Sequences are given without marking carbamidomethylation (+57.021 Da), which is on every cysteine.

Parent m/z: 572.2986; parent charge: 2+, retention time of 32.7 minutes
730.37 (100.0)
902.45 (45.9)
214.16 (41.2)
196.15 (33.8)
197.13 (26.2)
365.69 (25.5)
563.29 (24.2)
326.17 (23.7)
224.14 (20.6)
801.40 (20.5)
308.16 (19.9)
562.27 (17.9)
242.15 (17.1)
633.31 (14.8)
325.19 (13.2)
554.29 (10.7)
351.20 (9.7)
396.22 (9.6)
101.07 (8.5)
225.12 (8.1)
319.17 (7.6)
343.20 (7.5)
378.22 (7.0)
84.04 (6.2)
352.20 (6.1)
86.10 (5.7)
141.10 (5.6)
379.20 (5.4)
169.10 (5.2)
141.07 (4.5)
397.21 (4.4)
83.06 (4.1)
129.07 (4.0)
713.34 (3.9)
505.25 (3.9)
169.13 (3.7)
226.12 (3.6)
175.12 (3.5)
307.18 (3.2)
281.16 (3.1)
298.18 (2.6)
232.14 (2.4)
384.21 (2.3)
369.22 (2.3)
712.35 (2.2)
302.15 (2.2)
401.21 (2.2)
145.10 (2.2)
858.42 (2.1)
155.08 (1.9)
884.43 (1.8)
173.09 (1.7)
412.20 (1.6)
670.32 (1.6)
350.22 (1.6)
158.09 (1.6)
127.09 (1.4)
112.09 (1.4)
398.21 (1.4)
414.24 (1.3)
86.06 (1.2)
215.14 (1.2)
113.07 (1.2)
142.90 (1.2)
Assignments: y7 (730.37), y9 (902.45), a2 (214.16), internal-LT-H2O (197.13), y7^2+ (365.69), p-H2O^2+ (563.29), b3-NH3 (326.17), b2-H2O (224.14), y8 (801.40), y5 (562.27), b2 (242.15), y6 (633.31), b3-H2O (325.19), b4-H2O (396.22), a1 (101.07), b2-NH3 (225.12), y3 (319.17), b3 (343.20), imm. Q-NH3 (84.04), imm. L/I (86.10), internal-AP-CO (141.10), internal-AP (169.10), internal-AG (129.07), y7-NH3 (713.34), y4 (505.25), internal-PAG (226.12), y1 (175.12), y2 (232.14), y7-H2O (712.35), y3-NH3 (302.15), y8^2+ (401.21), internal-TA-CO (145.10), internal-TA-H2O (155.08), internal-TA (173.09), internal-PAGW (412.20), y1-NH3 (158.09), imm. R-NH3 (112.09), b4 (414.24), internal-LT (215.14)
Top hit: QLTAPAGWSGR - very strong
Bond coverage: 9 of 10
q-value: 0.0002
Residues the ladder does not order: Q1-L2

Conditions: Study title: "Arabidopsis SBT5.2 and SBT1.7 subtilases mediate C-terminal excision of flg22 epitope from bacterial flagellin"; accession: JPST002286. Conditions of this sample: organism: Arabidopsis thaliana; strain: Columbia; material: submerged culture medium; genotype: wild type; medium: B5 liquid medium with 1% sucrose; extract: Lys-C/trypsin digest. The enzyme used for digestion was trypsin. Acquisition details: instrument Q Exactive, fragmentation HCD.